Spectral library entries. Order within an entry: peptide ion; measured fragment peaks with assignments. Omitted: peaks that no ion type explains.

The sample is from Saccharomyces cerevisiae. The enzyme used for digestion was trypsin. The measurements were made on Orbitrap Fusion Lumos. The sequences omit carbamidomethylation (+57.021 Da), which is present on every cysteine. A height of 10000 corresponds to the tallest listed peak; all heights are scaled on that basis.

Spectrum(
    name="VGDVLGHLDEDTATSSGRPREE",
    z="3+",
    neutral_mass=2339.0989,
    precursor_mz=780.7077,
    peaks=[
    (928.9216, 10000, "y17^2"),
    (985.4636, 4512, "y18^2"),
    (900.4122, 4036, "y16^2"),
    (831.8806, 3711, "y15^2"),
    (272.1237, 3252, "b3"),
    (775.3380, 2250, "y14^2"),
    (717.8274, 2002, "y13^2"),
    (343.1972, 1659, "a4"),
    (595.7926, 1465, "y11^2"),
    (748.0189, 1307, "y21^3 13C"),
    (678.3576, 968, "b7"),
    (129.1024, 868, "a2"),
    (747.6822, 809, "y21^3"),
    (385.2083, 764, "internal GDVL"),
    (530.2567, 726, "y4"),
    (371.1917, 696, "b4"),
    (690.3340, 682, "y19^3"),
    (920.4135, 665, "y17-17^2"),
    (1035.5039, 617, "b10"),
    (774.7028, 607, "p-18^3"),
    (110.0708, 591, "Imm-H"),
    (728.6758, 590, "y20^3"),
    (1121.0223, 553, "y21^2"),
    (653.3029, 536, "y12^2"),
    (919.9156, 517, "y17-18^2"),
    (1190.5811, 517, "y11"),
    (976.4578, 510, "y18-18^2"),
    (308.1709, 505, "internal LGH"),
    (195.0869, 462, "internal GH"),
    (1150.5430, 445, "b11"),
    (244.1280, 444, "a3"),
    (1034.9954, 393, "y19^2"),
    (1434.6354, 373, "y13"),
    (791.4465, 326, "b8"),
    (650.3613, 319, "a7")
]
)
Conf.: 99%

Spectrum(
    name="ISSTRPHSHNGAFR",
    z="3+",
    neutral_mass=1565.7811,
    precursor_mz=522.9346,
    peaks=[
    (727.3564, 10000, "y13^2"),
    (683.8403, 3937, "y12^2"),
    (718.8478, 1500, "y13-17^2"),
    (564.2891, 977, "y5"),
    (718.3520, 930, "y13-18^2"),
    (516.9312, 777, "p-18^3"),
    (173.1285, 583, "a2"),
    (110.0713, 495, "Imm-H"),
    (675.3300, 480, "y12-17^2"),
    (450.2468, 393, "y4"),
    (779.4153, 384, "b7"),
    (351.1774, 380, "y6^2"),
    (201.1234, 361, "b2"),
    (175.1190, 346, "y1"),
    (485.5745, 330, "y13^3 13C"),
    (252.1088, 329, "internal HN"),
    (640.8254, 306, "y11^2 13C"),
    (701.3496, 291, "y6"),
    (485.2393, 280, "y13^3"),
    (640.3265, 278, "y11^2"),
    (394.6945, 261, "y7^2"),
    (866.4509, 259, "b8"),
    (1022.4907, 241, "y9"),
    (674.8337, 238, "y12-18^2"),
    (788.3796, 201, "y7"),
    (225.0978, 197, "internal HS"),
    (502.2563, 168, "b9^2"),
    (559.2814, 155, "b10^2"),
    (511.7515, 154, "y9^2")
]
)
Conf.: 99%